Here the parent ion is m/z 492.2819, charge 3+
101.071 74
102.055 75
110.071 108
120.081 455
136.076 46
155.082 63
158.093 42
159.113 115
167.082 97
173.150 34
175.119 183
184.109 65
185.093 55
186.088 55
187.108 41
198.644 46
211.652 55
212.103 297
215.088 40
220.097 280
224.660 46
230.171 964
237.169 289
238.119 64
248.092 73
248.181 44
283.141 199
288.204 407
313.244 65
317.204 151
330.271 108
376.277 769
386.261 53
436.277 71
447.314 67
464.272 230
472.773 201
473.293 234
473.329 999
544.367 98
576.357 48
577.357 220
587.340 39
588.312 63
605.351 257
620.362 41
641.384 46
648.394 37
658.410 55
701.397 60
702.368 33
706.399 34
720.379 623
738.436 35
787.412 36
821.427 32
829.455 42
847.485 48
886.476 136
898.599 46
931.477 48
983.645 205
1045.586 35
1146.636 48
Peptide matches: {"[TMT6plex]-FK[Succinyl]DPNAPK[TMT6plex]": "90%"}
Chemical formula: C62[13C]8H109N13[15N]2O19 | Theoretical neutral mass: 1473.8233 Da | Error: +0.4 ppm | Measured neutral mass: 1473.824 Da | Residues the ladder does not order: F1-K2
Interpreted peaks: 120.081 imm F; 158.093 int(NA-CO); 184.109 int(PN-CO); 186.088 int(NA); 212.103 int(PN); 230.171 intact tag; 237.169 y2++; 283.141 int(PNA); 376.277 y1+; 473.329 y2+; 544.367 y3+; 577.357 a2+; 587.340 b2-H2O+; 605.351 b2+; 641.384 y4-NH3+; 658.410 y4+; 702.368 b3-H2O+; 720.379 b3+; 738.436 y5-NH3+; 931.477 b5+

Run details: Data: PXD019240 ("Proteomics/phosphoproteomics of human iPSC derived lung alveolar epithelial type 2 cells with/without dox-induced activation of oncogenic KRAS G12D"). Organism: Homo sapiens. Experimental condition: strain: iPSC line with NKX2-1 GFP and SFTPC tdTomato reporters; material: iPSC-derived alveolar epithelial type 2 cells; genotype: doxycycline-inducible KRAS G12D in AAVS1; extract: whole proteome; tmt mix: doxycycline vs vehicle. Protease: trypsin. Instrument for these spectra: Q Exactive HF-X. The software merged each recognised isotope cluster into one peak at charge 1.